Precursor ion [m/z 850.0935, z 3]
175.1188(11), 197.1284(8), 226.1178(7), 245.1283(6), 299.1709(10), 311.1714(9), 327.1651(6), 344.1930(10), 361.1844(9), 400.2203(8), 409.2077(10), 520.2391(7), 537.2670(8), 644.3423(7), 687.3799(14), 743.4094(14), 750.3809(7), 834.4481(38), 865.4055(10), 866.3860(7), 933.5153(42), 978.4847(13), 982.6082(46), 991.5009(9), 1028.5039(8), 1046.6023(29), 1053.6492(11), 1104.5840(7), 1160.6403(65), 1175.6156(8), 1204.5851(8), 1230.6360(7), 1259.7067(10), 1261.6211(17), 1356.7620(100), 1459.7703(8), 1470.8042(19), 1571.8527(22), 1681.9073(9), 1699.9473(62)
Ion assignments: {"409.2077": "y3 +FDK", "537.2670": "y4 +Q", "750.3809": "y6 +NV", "865.4055": "y7 +D", "978.4847": "y8 +I", "1204.5851": "y10 +PQ[+0.9840]", "1261.6211": "y11 +G", "400.2203": "b4", "644.3423": "b6 +PF", "743.4094": "b7 +V", "520.2391": "y4-NH3", "1028.5039": "b10-H2O"}
Top hit: KVGDPFVSDTIQGPQ[+0.9840]IDNVQFDK, good
Modifications: deamidation on Q15 | Calculated monoisotopic mass: 2547.2493 Da | Precursor error: +3.7 ppm | Intensity explained: 16% | Cleavages seen: 10 of 22 | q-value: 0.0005 | Observed mass: 2547.259 Da | Residues whose order the peaks leave open: K1-D4, P5-F6, S8-Q12, P14-Q15, N18-V19, F21-K23

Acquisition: The analysed material came from Schistosoma mansoni. The sample: material: male head; time: adult, 45 days after mouse infection; sex: male. Protein digestion was performed with trypsin.